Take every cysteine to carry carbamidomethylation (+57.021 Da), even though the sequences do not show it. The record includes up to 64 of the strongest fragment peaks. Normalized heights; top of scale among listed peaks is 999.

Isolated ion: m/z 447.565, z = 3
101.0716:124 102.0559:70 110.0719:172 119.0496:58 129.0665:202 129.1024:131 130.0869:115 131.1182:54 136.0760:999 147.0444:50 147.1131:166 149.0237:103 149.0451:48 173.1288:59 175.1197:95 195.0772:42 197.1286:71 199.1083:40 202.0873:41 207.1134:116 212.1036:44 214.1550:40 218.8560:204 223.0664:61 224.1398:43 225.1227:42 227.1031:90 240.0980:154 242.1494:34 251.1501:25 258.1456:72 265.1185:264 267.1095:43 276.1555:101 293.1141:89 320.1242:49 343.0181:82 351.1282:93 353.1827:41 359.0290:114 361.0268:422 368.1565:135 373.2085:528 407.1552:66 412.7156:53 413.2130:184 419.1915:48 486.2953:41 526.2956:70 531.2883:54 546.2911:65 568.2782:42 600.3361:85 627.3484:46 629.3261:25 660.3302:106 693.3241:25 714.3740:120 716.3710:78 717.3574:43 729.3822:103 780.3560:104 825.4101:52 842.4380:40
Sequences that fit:
- EQQLQSTLHEK [high]
Monoisotopic mass: 1339.6732 Da; Share of listed intensity explained: 28%; Cleavages seen: 7 of 10; Protein match: Muscle-specific protein 300 kDa (Msp300, M9MRD1); Residues: 3989-3999; Species: Drosophila melanogaster; Precursor neutral mass: 1339.673 Da; Residues whose order the peaks leave open: E1-L4
Annotation:
immonium Q	101.0716
a1+	102.0559
immonium H	110.0719
y1-H2O+	129.1024
y1-NH3+	130.0869
y1+	147.1131
y3++	207.1134
b2-H2O+	240.0980
y2-H2O+	258.1456
y2+	276.1555
b3-H2O+	368.1565
y7-H2O++	412.7156
y3+	413.2130
y4+	526.2956
y5+	627.3484
y6+	714.3740
y7-NH3+	825.4101
y7+	842.4380

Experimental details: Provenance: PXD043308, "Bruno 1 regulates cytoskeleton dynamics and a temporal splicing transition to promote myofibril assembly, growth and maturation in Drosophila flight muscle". Sample: Drosophila melanogaster. Sample details: material: flight muscle. Proteins were cut into peptides with trypsin. Instrument: Q Exactive HF, HCD.